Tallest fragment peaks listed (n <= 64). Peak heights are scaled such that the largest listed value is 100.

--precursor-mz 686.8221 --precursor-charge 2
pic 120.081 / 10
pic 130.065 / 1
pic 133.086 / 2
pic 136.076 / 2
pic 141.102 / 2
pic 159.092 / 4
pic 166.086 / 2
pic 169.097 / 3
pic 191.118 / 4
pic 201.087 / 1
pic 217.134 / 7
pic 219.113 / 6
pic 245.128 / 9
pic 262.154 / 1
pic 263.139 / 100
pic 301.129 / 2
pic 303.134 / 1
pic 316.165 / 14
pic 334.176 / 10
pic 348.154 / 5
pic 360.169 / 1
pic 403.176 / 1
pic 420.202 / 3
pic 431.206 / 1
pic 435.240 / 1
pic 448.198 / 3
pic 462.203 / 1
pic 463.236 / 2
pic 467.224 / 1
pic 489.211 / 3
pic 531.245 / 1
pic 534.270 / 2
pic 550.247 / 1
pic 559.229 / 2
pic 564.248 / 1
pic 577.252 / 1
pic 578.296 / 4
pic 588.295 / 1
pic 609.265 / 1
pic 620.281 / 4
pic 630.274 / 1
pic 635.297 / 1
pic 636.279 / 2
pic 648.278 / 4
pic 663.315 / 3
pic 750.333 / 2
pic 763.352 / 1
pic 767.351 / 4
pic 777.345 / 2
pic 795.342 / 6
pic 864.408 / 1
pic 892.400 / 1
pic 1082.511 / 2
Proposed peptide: FAEFGGWPFAPF [0.99]
Modified residues: none
Calculated monoisotopic mass: 1371.6288 Da
Precursor neutral mass: 1371.630 Da
Peptide ends: one end was not made by the enzyme
Stretches of unproven order: F1-A2, F4-G6
Ion assignments: 120.081 immonium F, 141.102 int AP-CO, 159.092 immonium W, 166.086 y1, 169.097 int AP, 191.118 a2, 201.087 int AE, 219.113 b2, 245.128 y2-H2O, 263.139 y2, 301.129 int GGW, 316.165 y3-H2O, 334.176 y3, 348.154 b3, 431.206 int WPF, 448.198 int FGGW, 463.236 y4-H2O, 578.296 y5, 609.265 b6, 767.351 a7, 795.342 b7, 864.408 a8, 892.400 b8

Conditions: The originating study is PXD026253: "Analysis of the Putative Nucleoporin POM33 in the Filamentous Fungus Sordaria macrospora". Taxon: Sordaria macrospora. Protease for the digest: trypsin. Instrument of acquisition: Q Exactive HF. Peaks come from MaxQuant's processed lists, in which most multiply charged fragments are given as 1+.